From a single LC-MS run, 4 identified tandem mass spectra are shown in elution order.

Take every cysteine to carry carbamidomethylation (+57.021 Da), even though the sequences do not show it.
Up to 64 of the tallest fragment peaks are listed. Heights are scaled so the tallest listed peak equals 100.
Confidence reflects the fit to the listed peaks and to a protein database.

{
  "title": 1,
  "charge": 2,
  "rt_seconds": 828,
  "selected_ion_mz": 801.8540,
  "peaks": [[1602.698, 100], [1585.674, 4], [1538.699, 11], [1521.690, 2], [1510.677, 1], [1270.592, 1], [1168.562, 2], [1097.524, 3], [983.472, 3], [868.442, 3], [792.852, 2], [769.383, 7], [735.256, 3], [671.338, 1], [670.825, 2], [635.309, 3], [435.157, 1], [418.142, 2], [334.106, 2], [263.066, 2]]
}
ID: M(ox)DATANDVTSDRYK, 0.99
Bond coverage: 7 of 13
Source protein: Protein disulfide-isomerase A4 (PDIA4, Q29RV1)
Taxon: Bos taurus
Measured neutral mass: 1601.693 Da
Explained peaks: 1602.698: prec | 769.383: y6 | 1097.524: y9 | 983.472: y8 | 735.256: b7 | 868.442: y7 | 635.309: y11++ | 792.852: prec-H2O++ | 670.825: y12++ | 263.066: b2 | 334.106: b3 | 1168.562: y10 | 435.157: b4

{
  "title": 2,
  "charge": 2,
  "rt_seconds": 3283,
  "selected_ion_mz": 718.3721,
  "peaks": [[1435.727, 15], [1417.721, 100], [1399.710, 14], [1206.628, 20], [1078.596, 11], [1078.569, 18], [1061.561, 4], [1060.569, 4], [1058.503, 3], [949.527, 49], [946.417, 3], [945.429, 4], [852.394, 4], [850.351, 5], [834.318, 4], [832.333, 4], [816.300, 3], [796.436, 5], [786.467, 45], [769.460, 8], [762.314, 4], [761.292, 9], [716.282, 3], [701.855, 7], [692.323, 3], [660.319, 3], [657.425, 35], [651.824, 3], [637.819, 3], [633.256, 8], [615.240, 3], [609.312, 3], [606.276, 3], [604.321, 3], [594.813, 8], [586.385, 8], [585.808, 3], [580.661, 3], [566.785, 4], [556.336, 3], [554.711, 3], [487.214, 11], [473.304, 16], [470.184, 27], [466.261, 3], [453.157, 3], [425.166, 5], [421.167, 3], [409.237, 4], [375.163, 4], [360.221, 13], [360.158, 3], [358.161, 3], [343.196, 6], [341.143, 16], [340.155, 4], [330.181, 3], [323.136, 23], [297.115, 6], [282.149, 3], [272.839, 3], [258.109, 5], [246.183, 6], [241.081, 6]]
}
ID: QTQEYEALLNVK, 0.99
Bond coverage: 8 of 11
Source protein: KRT18 protein (KRT18, A6H7D3)
Taxon: Bos taurus
Measured neutral mass: 1434.730 Da
Explained peaks: 949.527: y8 | 786.467: y7 | 657.425: y6 | 470.184: b4-NH3 | 1206.628: y10 | 1078.569: y9 | 473.304: y4 | 341.143: b3-NH3 | 1435.727: prec | 360.221: y3 | 487.214: b4 | 586.385: y5 | 594.813: y10-H2O++ | 343.196: y3-NH3 | 850.351: b7 | 258.109: internal-QE | 340.155: b3-H2O | 832.333: b7-H2O | 1060.569: y9-H2O | 945.429: b8-H2O | 421.167: internal-QEY | 466.261: y8-H2O++ | 946.417: b8-NH3 | 1058.503: b9-H2O

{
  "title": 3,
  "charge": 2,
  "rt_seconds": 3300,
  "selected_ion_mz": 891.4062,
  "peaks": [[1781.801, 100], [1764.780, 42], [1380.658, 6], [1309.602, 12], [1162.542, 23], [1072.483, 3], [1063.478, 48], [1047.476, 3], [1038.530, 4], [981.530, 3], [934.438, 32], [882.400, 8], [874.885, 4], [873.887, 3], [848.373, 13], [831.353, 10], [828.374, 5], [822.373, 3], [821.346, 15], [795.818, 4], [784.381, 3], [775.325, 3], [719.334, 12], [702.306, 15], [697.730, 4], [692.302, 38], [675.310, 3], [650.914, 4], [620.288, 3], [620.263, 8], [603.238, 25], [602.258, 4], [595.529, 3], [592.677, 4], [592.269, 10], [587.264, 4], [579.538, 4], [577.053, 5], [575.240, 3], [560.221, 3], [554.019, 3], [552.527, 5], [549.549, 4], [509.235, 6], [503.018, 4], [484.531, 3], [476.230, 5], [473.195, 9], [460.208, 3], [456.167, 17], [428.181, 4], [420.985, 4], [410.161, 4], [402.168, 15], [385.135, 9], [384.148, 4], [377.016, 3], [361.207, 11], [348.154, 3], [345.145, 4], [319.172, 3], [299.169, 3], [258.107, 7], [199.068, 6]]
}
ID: QSGEAFVELESEDDVK, 0.99
Bond coverage: 9 of 15
Source protein: Heterogeneous nuclear ribonucleoprotein F (HNRNPF, Q5E9J1)
Taxon: Bos taurus
Measured neutral mass: 1780.798 Da
Explained peaks: 1781.801: prec | 1063.478: y9 | 692.302: y6 | 934.438: y8 | 603.238: b6-NH3 | 1162.542: y10 | 456.167: b5-NH3 | 821.346: y7 | 402.168: b4 | 702.306: b7-NH3 | 848.373: b8 | 1309.602: y11 | 719.334: b7 | 361.207: y3 | 592.269: a6 | 831.353: b8-NH3 | 385.135: b4-NH3 | 473.195: b5 | 620.263: b6 | 882.400: prec-H2O++ | 258.107: internal-GEA | 1380.658: y12 | 199.068: b2-NH3 | 476.230: y4 | 587.264: y5-H2O | 602.258: b6-H2O | 384.148: b4-H2O | 1072.483: b10-H2O | 348.154: internal-EAF

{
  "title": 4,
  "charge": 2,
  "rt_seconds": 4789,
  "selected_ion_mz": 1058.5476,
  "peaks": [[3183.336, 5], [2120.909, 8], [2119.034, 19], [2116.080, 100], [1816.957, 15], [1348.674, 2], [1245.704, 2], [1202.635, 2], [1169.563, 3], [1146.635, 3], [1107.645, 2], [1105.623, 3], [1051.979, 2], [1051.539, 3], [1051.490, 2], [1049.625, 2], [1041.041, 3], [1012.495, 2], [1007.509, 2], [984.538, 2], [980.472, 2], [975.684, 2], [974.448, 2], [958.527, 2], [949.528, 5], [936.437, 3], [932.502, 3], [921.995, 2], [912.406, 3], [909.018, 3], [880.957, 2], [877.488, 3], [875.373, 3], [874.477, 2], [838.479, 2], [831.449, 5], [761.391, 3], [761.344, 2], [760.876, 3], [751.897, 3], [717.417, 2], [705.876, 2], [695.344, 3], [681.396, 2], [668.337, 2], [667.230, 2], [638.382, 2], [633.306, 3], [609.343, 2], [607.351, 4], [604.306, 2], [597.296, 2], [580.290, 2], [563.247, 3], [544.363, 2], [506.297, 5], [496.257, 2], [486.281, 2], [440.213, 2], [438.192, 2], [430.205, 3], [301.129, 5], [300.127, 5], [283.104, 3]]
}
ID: NGQPVTADDLGVTGALTVLM(ox)K, 0.90
Bond coverage: 8 of 20
Source protein: Monofunctional C1-tetrahydrofolate synthase, mitochondrial (MTHFD1L, Q0VCR7)
Taxon: Bos taurus
Measured neutral mass: 2115.081 Da
Explained peaks: 2116.080: prec | 1816.957: y18 | 831.449: y8-NH3 | 506.297: y4 | 949.528: y9 | 300.127: b3 | 607.351: y5 | 932.502: y9-NH3 | 1105.623: y11 | 751.897: y15-NH3++ | 283.104: b3-NH3 | 597.296: b6 | 668.337: b7 | 496.257: b5

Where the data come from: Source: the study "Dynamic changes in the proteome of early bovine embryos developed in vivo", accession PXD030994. In terms of species, the sample is from Bos taurus. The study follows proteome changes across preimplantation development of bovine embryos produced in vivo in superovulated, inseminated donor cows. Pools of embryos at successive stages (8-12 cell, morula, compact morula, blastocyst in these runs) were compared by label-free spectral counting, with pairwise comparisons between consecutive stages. Cleaved with trypsin. MS used: timsTOF Pro.